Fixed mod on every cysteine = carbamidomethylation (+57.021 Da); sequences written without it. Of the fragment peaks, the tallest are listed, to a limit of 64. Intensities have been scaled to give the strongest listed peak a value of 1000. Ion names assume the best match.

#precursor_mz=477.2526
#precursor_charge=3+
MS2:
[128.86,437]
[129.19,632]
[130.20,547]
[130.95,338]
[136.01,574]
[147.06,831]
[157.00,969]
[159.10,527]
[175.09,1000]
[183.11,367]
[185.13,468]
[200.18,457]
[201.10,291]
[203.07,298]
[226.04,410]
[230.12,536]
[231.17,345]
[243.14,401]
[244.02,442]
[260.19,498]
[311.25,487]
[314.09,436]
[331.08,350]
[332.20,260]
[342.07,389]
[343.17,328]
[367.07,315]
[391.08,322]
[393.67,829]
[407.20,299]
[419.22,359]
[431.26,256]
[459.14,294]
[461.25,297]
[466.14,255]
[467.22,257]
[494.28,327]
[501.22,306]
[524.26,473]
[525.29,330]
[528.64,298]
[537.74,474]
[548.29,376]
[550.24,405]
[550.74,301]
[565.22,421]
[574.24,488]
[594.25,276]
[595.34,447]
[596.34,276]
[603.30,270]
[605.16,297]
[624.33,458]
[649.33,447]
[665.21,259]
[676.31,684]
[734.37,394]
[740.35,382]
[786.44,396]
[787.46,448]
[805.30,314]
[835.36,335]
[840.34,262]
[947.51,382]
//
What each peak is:
175.09	a2
147.06	y1
393.67	y6(2+)
260.19	y2
649.33	y5
550.24	y9(2+)
786.44	y6
331.08	b3
391.08	b7(2+)
501.22	y8(2+)
407.20	y3
203.07	b2
Possible sequences:
* SDQVTLHNQFLK, 99%
Molecular formula: C63H100N18O20 | Theoretical neutral mass: 1428.7361 Da | Precursor mass error: -0.1 ppm | Intensity explained: 22% | Bonds covered: 8 of 11 | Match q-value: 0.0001 | Order taken from the database: S1-D2, T5-L6, N8-Q9

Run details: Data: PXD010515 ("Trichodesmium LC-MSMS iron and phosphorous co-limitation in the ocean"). Origin (species): Trichodesmium erythraeum IMS101. Conditions of this sample: strain: IMS101. Proteolysis was carried out with trypsin. Note that the instrument was Orbitrap Fusion. Fragments were measured at unit resolution, so match them within 0.5 m/z.